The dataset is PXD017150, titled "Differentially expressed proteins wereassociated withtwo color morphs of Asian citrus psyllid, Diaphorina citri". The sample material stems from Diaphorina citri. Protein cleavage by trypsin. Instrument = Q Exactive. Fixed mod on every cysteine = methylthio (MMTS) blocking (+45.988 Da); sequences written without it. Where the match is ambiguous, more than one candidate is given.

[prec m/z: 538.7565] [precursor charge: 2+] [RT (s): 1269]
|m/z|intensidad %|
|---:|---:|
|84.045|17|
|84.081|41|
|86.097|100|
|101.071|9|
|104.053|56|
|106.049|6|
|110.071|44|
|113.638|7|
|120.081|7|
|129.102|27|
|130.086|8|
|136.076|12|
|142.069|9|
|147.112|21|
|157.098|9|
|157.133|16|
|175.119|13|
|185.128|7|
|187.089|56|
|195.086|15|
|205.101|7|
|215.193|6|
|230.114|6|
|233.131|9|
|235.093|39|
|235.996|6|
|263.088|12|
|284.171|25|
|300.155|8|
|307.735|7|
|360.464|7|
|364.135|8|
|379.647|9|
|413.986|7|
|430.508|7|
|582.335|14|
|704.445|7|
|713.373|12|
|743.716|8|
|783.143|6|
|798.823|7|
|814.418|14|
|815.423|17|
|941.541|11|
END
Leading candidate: MMTMGQLHK
Match confidence: secure
Mods: none
Calculated mass: 1075.4977 Da
Cleavages seen: 5 of 8
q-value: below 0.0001
Stretches of unproven order: G5-L7
Fragment annotation:
  84.05 Q-NH3 immonium
  84.08 K-NH3 immonium
  86.10 L/I immonium
  101.07 Q immonium
  104.05 M immonium
  110.07 H immonium
  129.10 y(1)-H2O
  130.09 y(1)-NH3
  147.11 y(1)
  235.09 a(2)
  263.09 b(2)
  284.17 y(2)
  364.14 b(3)
  582.34 y(5)
  713.37 y(6)
  814.42 y(7)